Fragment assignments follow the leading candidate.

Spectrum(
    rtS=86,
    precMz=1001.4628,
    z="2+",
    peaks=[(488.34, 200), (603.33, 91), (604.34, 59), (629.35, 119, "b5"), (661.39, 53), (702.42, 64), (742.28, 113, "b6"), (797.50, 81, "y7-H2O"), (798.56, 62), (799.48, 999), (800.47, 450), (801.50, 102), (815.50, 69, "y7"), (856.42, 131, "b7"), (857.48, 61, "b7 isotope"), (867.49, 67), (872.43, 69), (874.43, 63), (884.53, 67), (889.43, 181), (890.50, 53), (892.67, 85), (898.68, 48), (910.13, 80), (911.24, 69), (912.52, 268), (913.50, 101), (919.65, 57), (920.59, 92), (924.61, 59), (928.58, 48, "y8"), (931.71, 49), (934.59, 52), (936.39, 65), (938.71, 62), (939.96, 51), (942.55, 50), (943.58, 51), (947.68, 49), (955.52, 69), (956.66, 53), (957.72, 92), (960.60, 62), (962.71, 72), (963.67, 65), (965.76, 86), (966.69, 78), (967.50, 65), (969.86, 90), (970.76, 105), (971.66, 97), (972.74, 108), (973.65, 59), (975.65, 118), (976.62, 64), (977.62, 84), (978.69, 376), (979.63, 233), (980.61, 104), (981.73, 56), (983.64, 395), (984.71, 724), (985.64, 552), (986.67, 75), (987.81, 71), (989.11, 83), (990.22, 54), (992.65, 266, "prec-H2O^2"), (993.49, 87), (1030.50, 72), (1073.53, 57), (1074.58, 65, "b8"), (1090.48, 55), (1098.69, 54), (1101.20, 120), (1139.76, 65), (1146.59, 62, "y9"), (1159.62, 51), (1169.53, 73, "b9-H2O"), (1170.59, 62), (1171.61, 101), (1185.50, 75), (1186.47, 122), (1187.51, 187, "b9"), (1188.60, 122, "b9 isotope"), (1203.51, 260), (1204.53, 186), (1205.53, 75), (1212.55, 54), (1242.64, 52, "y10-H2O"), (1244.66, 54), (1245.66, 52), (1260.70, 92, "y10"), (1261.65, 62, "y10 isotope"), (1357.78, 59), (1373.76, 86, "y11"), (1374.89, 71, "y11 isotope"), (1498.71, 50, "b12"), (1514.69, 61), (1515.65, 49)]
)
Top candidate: HNDFDLNW[+31.9898]IPVDSIER
Chance of being right: 0.40
Also possible: n/a
Observed mass: 2000.911 Da

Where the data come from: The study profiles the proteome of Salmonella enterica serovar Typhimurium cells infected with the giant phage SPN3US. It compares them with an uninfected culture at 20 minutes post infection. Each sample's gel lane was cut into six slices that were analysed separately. The proteins underwent trypsin digestion. Instrument = LTQ Orbitrap Velos. Fragments were measured at unit resolution, so match them within 0.5 m/z.